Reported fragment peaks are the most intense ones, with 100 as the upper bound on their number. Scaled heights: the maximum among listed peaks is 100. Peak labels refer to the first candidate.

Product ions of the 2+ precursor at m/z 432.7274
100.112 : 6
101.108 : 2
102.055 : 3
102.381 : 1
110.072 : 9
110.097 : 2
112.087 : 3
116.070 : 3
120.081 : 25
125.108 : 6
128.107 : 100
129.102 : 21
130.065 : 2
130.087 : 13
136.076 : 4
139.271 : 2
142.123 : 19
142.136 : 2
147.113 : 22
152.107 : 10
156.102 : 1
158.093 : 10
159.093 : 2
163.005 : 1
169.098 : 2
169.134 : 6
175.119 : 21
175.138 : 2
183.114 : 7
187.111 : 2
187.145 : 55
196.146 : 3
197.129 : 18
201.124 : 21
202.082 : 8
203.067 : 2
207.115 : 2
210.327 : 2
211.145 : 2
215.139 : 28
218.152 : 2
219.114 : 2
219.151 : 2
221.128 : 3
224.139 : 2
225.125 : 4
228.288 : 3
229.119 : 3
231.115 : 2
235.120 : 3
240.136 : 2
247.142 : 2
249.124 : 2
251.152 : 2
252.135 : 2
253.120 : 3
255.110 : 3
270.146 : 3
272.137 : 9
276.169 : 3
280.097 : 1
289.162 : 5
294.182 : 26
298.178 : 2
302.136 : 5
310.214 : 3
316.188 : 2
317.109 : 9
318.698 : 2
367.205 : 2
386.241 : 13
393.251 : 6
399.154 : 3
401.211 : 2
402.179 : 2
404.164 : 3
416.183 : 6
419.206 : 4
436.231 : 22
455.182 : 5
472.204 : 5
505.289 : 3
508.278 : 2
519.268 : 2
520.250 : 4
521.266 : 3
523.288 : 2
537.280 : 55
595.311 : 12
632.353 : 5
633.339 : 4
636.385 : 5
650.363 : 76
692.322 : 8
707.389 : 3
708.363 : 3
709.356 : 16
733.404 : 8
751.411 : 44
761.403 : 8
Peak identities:
* 128.107 = a1
* 294.182 = y2
* 120.081 = imm(F)
* 147.113 = y1
* 129.102 = y1-H2O
* 709.356 = y6
* 130.087 = y1-NH3
* 595.311 = y5
* 317.109 = int. NSD
* 692.322 = y6-NH3
* 393.251 = y3
* 302.136 = int. SDV
* 455.182 = b4-NH3
* 472.204 = b4
* 276.169 = y2-H2O
* 270.146 = b2
* 253.120 = b2-NH3
* 252.135 = b2-H2O
* 508.278 = y4
* 101.108 = imm(K)
* 156.102 = b1
Sequence: [Acetyl]-INSDVFK 0.90
Elemental formula: C39H61N9O13 | Cleavages seen: 6 of 6 | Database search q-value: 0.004 | Source protein: Glucose-6-phosphate isomerase (778462, Q2F5I6) | Protein positions: 64-70 | Protein's organism: Bombyx mori

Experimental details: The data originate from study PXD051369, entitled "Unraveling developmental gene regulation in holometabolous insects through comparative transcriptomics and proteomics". The sample comes from Bombyx mori. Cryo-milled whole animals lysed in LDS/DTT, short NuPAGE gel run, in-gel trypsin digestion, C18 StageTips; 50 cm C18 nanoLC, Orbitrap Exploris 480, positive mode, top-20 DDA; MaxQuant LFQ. Sample details: material: whole animal; time: pupa, day 3 post-pupation; stage: pupa. Enzymatic digestion was performed using trypsin. Data were collected with HCD fragmentation on Orbitrap Exploris 480.